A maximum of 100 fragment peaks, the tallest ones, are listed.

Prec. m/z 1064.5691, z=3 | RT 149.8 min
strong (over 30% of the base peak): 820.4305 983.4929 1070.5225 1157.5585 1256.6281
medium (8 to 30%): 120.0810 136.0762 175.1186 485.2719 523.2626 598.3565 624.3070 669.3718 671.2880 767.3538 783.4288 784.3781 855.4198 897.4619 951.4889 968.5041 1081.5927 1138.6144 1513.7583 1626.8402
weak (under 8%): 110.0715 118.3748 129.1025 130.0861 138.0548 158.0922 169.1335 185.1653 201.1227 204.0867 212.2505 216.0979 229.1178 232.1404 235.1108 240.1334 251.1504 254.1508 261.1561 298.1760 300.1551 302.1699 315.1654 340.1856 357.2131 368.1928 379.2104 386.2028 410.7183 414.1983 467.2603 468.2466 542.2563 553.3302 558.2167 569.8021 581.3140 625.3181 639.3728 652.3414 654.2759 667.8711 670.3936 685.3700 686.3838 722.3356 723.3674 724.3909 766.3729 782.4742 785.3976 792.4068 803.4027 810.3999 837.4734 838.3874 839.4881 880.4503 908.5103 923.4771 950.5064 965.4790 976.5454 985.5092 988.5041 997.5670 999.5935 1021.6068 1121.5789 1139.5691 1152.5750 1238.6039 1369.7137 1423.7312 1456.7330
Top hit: IDANQELLAIGLTNVLGSLVSSYPVTGSFGR
Certainty: 99%
Next best: n/a
Modified residues: none
Formula: C142H231N37O46
Theoretical neutral mass: 3190.6874 Da
Precursor error: -0.6 ppm
Matched intensity: 71%
Bond coverage: 25 of 30
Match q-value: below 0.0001
Species: Mus musculus
Observed mass: 3190.685 Da
Identified fragments: immonium F 120.0810, immonium Y 136.0762, y1-NH3 158.0922, y1 175.1186, a2 201.1227, int TN 216.0979, b2 229.1178, y2 232.1404, int PVT 298.1760, b3 300.1551, int TNV 315.1654, int VLGS 357.2131, y3 379.2104, a4 386.2028, y8(2+) 410.7183, b4 414.1983, y5 523.2626, b5 542.2563, y6 624.3070, b6-NH3 654.2759, b6 671.2880, y13(2+) 685.3700, y7 723.3674, b7-H2O 766.3729, b7-NH3 767.3538, b7 784.3781, y8-NH3 803.4027, y8 820.4305, b8-NH3 880.4503, b8 897.4619, b9-H2O 950.5064, b9-NH3 951.4889, y9-H2O 965.4790, b9 968.5041, y9 983.4929, y10 1070.5225, b10 1081.5927, b11-NH3 1121.5789, b11 1138.6144, y11 1157.5585, y12-H2O 1238.6039, y12 1256.6281, y13 1369.7137, y14 1456.7330, y15 1513.7583, y16 1626.8402

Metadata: Sample species: Mus musculus. Membrane preparations extracted with 100 mM Na2CO3 pH 11, pellets solubilized in ComplexioLyte91, short SDS-PAGE, in-gel tryptic digestion; nanoLC C18 reversed-phase, LTQ Orbitrap XL (also Q Exactive HF-X), label-free quantification. Digestion of the proteins employed trypsin.